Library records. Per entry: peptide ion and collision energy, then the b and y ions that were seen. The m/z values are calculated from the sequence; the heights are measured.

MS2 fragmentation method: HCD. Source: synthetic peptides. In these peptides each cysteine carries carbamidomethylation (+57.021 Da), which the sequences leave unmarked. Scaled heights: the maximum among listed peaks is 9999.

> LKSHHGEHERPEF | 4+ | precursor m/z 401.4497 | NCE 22
166.086: 1700 y_1
233.642: 300 b_4++
242.186: 300 b_2
302.172: 300 b_5++
309.491: 1000 b_8+++
352.505: 200 b_9+++
379.841: 3300 y_9+++
392.182: 400 y_3
395.204: 300 b_7++
404.539: 800 b_10+++
407.696: 500 y_6++
425.527: 400 y_10+++
436.890: 200 b_11+++
454.538: 7099 y_11+++
463.733: 600 b_8++
466.277: 600 b_4
479.904: 5898 b_12+++
497.236: 9999 y_12+++
500.728: 1500 y_8++
548.283: 500 y_4
569.257: 1800 y_9++
637.787: 300 y_10++
677.325: 1000 y_5
681.303: 600 y_11++

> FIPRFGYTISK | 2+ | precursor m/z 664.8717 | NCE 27
147.113: 2500 y_1
234.145: 6601 y_2
261.160: 2800 b_2
347.229: 900 y_3
448.277: 400 y_4
534.795: 9999 y_9++
591.338: 400 y_10++
591.819: 200 b_10++
881.467: 500 b_7
982.515: 3501 b_8
1068.584: 8398 y_9
1095.599: 5400 b_9
1182.631: 1899 b_10

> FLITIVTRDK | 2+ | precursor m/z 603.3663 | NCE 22
147.113: 1200 y_1
261.160: 9999 b_2
262.140: 600 y_2
374.244: 1899 b_3
416.748: 1000 y_7++
418.241: 600 y_3
473.290: 7597 y_8++
475.292: 1700 b_4
519.289: 1600 y_4
529.832: 1200 y_9++
588.376: 800 b_5
618.357: 5800 y_5
687.444: 400 b_6
731.441: 2500 y_6
832.489: 6498 y_7
944.593: 500 b_8
1059.620: 1200 b_9

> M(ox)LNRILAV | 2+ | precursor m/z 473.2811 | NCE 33
118.086: 5297 y_1
189.123: 6298 y_2
261.127: 700 b_2
266.139: 7299 b_4++
302.207: 200 y_3
322.681: 2099 b_5++
375.170: 300 b_3
379.223: 300 b_6++
414.742: 200 b_7++
531.271: 6401 b_4
571.393: 800 y_5
644.355: 9999 b_5
685.436: 5497 y_6
757.439: 6801 b_6
798.520: 1999 y_7
828.476: 3601 b_7

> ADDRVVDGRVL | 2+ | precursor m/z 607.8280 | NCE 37
132.102: 500 y_1
187.071: 400 b_2
231.170: 500 y_2
302.098: 200 b_3
444.293: 6201 y_4
457.283: 3701 y_8++
458.199: 400 b_4
492.746: 1500 b_9++
514.796: 9999 y_9++
542.281: 300 b_10++
557.268: 300 b_5
559.320: 1300 y_5
572.309: 200 y_10++
656.336: 600 b_6
658.388: 1899 y_6
757.457: 1899 y_7
771.363: 3899 b_7
828.385: 300 b_8

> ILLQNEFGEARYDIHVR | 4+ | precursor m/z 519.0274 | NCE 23
206.127: 206 y_3++
227.175: 4638 b_2
262.669: 1340 y_4++
274.187: 103 y_2
340.259: 515 b_3
343.858: 206 y_8+++
405.879: 206 y_10+++
411.246: 206 y_3
454.902: 515 y_11+++
468.318: 206 b_4
515.283: 1031 y_8++
524.330: 206 y_4
535.930: 928 y_13+++
578.617: 2578 y_14+++
579.804: 309 y_9++
582.361: 309 b_5
608.315: 3298 y_10++
616.311: 9999 y_15+++
654.006: 1753 y_16+++
681.849: 2783 y_11++
711.404: 515 b_6
746.371: 721 y_12++
775.386: 412 b_13++
803.392: 4331 y_13++
867.421: 825 y_14++

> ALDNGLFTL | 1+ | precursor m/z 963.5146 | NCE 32
185.128: 2373 b_2
233.150: 2033 y_2
300.155: 2203 b_3
380.218: 678 y_3
471.220: 9999 b_5
584.304: 2373 b_6
731.372: 847 b_7

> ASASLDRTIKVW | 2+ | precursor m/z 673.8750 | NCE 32
159.076: 1700 b_2
205.097: 3999 y_1
230.114: 200 b_3
304.166: 3401 y_2
317.146: 600 b_4
401.706: 200 b_8++
401.750: 100 y_6++
430.230: 100 b_5
432.261: 1100 y_3
522.296: 700 b_10++
545.257: 100 b_6
559.322: 300 y_9++
571.830: 9999 b_11++
594.840: 500 y_10++
638.356: 600 y_11++
701.358: 500 b_7
915.489: 6201 b_9
917.520: 900 y_7
1030.604: 700 y_8
1043.584: 6201 b_10
1117.636: 1200 y_9
1142.653: 900 b_11
1188.674: 700 y_10
1275.706: 200 y_11